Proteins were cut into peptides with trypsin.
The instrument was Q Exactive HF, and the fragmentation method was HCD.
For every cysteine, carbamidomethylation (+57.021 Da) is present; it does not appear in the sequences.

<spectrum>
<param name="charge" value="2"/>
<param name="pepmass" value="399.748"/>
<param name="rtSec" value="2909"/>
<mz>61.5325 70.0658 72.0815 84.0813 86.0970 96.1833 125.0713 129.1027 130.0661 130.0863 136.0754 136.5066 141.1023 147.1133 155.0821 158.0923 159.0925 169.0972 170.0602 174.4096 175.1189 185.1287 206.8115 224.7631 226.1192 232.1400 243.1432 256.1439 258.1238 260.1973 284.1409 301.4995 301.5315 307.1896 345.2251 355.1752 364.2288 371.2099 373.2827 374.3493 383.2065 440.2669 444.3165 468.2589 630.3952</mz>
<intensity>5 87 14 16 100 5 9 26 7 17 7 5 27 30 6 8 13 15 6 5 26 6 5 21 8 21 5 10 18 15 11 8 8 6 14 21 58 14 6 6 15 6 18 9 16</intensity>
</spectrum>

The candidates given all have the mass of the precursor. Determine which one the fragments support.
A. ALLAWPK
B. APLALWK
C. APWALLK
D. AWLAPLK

(C)
Matches (b and y ions) = 3 for A, 4 for B, 8 for C and 5 for D.

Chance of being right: 99%
Matched peaks: 86.0970 [imm(L/I)] | 70.0658 [imm(P)] | 364.2288 [y6++] | 147.1133 [y1+] | 141.1023 [a2+] | 129.1027 [y1-H2O+] | 355.1752 [b3+] | 258.1238 [int WA] | 444.3165 [y4+] | 130.0863 [y1-NH3+] | 630.3952 [y5+] | 84.0813 [imm(K-NH3)] | 169.0972 [b2+] | 260.1973 [y2+] | 371.2099 [int WAL] | 159.0925 [imm(W)] | 284.1409 [int PW] | 256.1439 [int PW-CO] | 468.2589 [int PWAL] | 307.1896 [y5-NH3++] | 373.2827 [y3+] | 185.1287 [int AL]